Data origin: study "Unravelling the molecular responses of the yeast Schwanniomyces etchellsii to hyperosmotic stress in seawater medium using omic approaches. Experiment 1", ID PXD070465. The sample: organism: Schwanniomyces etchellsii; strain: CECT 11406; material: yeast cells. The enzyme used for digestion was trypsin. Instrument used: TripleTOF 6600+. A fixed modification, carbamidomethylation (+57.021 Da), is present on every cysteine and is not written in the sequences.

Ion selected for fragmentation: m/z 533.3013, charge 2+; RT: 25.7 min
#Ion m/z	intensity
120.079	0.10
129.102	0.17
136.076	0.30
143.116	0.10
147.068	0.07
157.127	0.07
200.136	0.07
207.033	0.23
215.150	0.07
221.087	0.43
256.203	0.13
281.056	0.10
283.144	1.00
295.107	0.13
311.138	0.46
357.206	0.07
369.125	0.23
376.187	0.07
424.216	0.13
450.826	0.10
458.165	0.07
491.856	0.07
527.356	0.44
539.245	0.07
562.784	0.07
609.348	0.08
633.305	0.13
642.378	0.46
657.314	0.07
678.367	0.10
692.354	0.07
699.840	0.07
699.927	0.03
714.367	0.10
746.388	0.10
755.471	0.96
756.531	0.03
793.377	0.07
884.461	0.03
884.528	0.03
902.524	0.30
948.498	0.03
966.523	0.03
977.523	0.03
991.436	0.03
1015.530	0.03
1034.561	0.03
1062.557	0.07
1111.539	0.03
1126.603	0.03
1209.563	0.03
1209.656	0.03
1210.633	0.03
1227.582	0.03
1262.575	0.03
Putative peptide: YFLDPALVK
ID confidence: 0.95
Theoretical neutral mass: 1064.5906 Da
Error: -2.4 ppm
Explained intensity: 57%
Residues whose order the peaks leave open: P5-K9
Explained peaks:
- immonium F, 120.079
- y1-H2O+, 129.102
- immonium Y, 136.076
- a2+, 283.144
- b2+, 311.138
- int(FLD), 376.187
- b3+, 424.216
- y5+, 527.356
- b4+, 539.245
- y6+, 642.378
- y7+, 755.471
- y8-H2O+, 884.528
- y8+, 902.524